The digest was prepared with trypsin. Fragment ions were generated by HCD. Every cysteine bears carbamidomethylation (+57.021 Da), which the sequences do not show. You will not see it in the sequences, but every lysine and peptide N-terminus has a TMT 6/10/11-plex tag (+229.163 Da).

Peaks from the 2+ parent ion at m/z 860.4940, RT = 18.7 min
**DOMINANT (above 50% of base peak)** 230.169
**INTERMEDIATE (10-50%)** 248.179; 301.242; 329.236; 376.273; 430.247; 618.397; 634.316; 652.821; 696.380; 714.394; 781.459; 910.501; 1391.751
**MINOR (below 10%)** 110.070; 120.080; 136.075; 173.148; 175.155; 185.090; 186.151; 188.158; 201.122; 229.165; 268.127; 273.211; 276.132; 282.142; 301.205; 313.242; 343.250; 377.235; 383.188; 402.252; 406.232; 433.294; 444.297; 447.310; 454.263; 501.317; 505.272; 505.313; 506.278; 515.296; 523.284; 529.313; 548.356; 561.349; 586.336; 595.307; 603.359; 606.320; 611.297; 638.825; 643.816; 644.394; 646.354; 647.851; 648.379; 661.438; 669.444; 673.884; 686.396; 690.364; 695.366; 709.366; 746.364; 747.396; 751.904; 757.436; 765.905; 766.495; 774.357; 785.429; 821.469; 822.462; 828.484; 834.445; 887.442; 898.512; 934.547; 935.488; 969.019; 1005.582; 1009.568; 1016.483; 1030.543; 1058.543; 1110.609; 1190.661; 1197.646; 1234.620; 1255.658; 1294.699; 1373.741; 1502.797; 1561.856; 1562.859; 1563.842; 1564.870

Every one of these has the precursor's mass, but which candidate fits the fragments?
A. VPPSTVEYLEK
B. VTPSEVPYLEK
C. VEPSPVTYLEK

A fits best. Counting the matched b and y ions gives 13 for A, 7 for B and 7 for C.

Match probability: 0.99
Peak identities: 136.075: imm. Y, 230.169: whole tag, 282.142: int. PPS, 301.242: a1, 329.236: b1, 376.273: y1, 383.188: int. PPST, 505.313: y2, 611.297: int. PPSTVE, 618.397: y3, 647.851: y9++, 696.380: y10++, 781.459: y4, 910.501: y5, 1009.568: y6, 1110.609: y7, 1197.646: y8, 1294.699: y9, 1373.741: y10-H2O, 1391.751: y10
Likely also present: AEVGQALCLTAK/2 at m/z 860.00, with 430.247: b2, 447.310: y2, 529.313: b3, 548.356: y3, 586.336: b4, 661.438: y4, 714.394: b5, 785.429: b6, 821.469: y5, 898.512: b7, 934.547: y6, 1005.582: y7, 1058.543: b8, 1190.661: y9